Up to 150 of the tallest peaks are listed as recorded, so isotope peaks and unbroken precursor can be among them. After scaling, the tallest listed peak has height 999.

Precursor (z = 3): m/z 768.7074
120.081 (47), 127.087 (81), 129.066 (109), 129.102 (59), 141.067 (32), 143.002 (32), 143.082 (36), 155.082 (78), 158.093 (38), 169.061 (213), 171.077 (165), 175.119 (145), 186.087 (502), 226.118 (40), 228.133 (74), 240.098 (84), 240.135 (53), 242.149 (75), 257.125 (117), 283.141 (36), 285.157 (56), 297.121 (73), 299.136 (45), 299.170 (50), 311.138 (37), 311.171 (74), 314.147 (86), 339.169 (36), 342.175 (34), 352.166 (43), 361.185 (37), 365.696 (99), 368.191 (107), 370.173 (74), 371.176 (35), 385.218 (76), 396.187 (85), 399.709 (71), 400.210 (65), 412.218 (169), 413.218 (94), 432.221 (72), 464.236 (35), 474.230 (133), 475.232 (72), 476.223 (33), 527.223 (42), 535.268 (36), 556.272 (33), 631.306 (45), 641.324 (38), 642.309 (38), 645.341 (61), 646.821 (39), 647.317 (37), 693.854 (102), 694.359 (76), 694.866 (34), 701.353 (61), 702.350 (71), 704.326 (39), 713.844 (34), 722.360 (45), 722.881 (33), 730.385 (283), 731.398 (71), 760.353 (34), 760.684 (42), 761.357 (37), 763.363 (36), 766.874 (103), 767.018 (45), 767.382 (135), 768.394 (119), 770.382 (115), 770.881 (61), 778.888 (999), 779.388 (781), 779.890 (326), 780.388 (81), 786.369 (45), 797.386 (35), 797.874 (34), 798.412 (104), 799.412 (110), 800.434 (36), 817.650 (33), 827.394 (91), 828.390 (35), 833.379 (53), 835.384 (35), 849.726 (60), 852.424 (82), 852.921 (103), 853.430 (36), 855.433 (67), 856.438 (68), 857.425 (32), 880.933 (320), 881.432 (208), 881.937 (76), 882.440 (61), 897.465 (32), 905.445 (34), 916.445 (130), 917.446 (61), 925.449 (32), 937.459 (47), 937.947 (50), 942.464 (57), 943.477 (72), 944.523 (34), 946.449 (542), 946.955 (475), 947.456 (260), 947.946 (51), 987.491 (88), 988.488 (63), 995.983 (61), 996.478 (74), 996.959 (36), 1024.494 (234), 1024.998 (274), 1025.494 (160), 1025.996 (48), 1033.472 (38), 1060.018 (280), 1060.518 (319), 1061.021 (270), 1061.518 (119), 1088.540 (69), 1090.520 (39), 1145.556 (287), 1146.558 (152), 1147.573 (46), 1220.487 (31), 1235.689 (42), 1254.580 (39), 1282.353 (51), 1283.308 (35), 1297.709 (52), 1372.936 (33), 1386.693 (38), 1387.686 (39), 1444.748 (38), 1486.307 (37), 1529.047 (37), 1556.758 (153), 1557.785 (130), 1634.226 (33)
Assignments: y1+ (175.119), y3+ (361.185), y4+ (432.221), y7+ (730.385), y7++ (365.696), y9+ (916.445), y10+ (987.491), y11+ (1088.540), y12+ (1145.556), y14+ (1386.693), y14++ (693.854), y15++ (722.360), y16+ (1556.758), y16++ (778.888), y17++ (852.424), y18++ (880.933), y19++ (946.449), y20++ (995.983), y21++ (1024.494), y22++ (1060.018), b2+ (186.087), b3+ (257.125), b4+ (314.147), y15-NH3++ (713.844), y19-NH3++ (937.947), b2-NH3+ (169.061), b3-NH3+ (240.098), b4-NH3+ (297.121), b5-NH3+ (396.187), b6-NH3+ (527.223), b18-H2O++ (835.384), a2+ (158.093), AG internal (129.066), P(ox)G-CO internal (143.082), P(ox)G internal (171.077), AGV internal (228.133), P(ox)K internal (242.149), GP(ox)K internal (299.170), P(ox)GP(ox)K internal (412.218), P(ox)GKAGE internal (556.272), immonium F (120.081), P(ox)GP(ox)K internal 13C (413.218), y14++ 13C (694.359), y14++ 13C2 (694.866), y16++ 13C (779.388), y16++ 13C2 (779.890), y16++ 13C3 (780.388), y17++ 13C (852.921), y17++ 13C2 (853.430), y18++ 13C (881.432), y18++ 13C2 (881.937), y18++ 13C3 (882.440), y9+ 13C (917.446), y19++ 13C (946.955), y19++ 13C2 (947.456), y10+ 13C (988.488), y20++ 13C (996.478), y21++ 13C (1024.998), y21++ 13C2 (1025.494), y21++ 13C3 (1025.996), y22++ 13C (1060.518), y22++ 13C2 (1061.021), y22++ 13C3 (1061.518), y12+ 13C (1146.558), y14+ 13C (1387.686)
ID: GQAGVMGFP(ox)GP(ox)KGTAGEP(ox)GKAGER
Estimated probability: 75%
Competing matches: n/a
Observed mass: 2303.100 Da

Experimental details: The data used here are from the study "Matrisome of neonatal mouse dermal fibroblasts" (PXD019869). The sample under study is from Mus musculus. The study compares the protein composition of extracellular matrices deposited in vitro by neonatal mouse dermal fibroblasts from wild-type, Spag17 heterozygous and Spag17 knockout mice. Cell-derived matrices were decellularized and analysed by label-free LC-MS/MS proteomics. Experimental condition: material: extracellular matrix deposited by neonatal dermal fibroblasts; genotype: wild type; extract: decellularized matrix, urea solubilized, deglycosylated, Lys-C/trypsin digest. Enzyme: trypsin. Tandem mass spectra were obtained on LTQ Orbitrap Velos.